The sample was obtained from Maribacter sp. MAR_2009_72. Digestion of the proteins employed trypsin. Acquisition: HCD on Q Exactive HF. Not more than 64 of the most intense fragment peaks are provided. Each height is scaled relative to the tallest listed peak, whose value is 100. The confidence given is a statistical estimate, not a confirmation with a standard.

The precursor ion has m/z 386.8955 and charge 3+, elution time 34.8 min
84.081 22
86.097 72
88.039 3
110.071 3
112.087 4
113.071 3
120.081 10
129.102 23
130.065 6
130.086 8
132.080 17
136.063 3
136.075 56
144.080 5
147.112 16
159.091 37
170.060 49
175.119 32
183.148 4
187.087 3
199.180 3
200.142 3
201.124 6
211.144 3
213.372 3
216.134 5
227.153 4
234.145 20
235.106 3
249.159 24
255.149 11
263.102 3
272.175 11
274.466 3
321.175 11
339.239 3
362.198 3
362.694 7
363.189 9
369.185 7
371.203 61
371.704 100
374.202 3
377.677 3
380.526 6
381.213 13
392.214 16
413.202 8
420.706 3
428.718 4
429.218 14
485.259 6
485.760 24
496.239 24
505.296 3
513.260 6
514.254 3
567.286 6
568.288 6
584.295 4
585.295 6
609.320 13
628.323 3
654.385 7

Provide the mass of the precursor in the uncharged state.
1157.665 Da. Working: subtract the proton mass 1.00728 from the m/z, then multiply by 3.

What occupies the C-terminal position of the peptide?
K (lysine).

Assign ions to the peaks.
84.081,immonium K-17
86.097,immonium L/I
88.039,immonium D
129.102,y1-18
130.086,y1-17
147.112,y1
216.134,y2-18
234.145,y2
321.175,y3
339.239,b3
374.202,y4-18
392.214,y4
413.202,internal PLSD
505.296,y5
654.385,b6

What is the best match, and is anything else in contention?
KLPLSDIASSK
Conf.: secure, 99%

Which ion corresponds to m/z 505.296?
The peak at m/z 505.296 belongs to y5, i.e. the last 5 residues (IASSK), charge 1+.

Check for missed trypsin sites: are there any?
Yes; the enzyme missed 1, after K1.

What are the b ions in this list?
b3 and b6.

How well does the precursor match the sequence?
The calculated m/z equals 386.8958; accordingly, the error equals -0.8 ppm.